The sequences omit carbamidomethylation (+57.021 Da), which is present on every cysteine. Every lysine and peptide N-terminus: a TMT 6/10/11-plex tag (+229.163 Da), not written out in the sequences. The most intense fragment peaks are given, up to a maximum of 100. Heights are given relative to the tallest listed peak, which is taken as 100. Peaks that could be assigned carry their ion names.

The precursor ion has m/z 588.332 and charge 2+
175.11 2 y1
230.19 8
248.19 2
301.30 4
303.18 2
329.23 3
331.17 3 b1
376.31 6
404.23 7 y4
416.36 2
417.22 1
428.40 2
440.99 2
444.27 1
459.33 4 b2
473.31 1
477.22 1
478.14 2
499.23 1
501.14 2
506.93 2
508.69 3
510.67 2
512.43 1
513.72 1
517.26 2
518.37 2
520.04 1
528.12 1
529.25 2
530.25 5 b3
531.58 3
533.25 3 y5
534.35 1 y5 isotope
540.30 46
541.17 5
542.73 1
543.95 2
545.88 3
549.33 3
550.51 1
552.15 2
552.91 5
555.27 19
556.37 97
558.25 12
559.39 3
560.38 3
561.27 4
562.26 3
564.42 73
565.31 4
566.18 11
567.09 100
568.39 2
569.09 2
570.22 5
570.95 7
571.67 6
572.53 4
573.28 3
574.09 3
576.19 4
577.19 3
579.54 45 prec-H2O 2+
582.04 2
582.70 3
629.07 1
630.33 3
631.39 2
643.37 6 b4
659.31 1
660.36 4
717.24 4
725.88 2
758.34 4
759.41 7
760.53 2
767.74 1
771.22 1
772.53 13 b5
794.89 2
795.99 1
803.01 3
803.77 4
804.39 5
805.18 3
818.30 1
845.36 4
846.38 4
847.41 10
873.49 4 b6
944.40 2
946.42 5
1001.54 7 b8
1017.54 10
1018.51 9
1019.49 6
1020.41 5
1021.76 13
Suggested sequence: TQAIETAGR (fairly high, 90%)
Modified residues: only the fixed ones | Monoisotopic mass: 1174.6509 Da | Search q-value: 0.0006 | Species: Homo sapiens | Precursor neutral mass: 1174.649 Da | Cleavage: one end was not made by the enzyme | Order taken from the database: A7-G8

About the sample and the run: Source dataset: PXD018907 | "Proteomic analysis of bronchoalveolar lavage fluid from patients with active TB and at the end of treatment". The sample material stems from Homo sapiens. Experimental condition: material: bronchoalveolar lavage fluid supernatant; mixed groups: active TB pretreatment and end of treatment in one TMT set; extract: albumin and IgG depleted, C18 StageTip fractionated peptides; fraction: fraction 3. Digestion enzyme: trypsin. Spectra from Orbitrap Fusion Lumos, fragmentation method CID. Fragment tolerance: 0.5 m/z.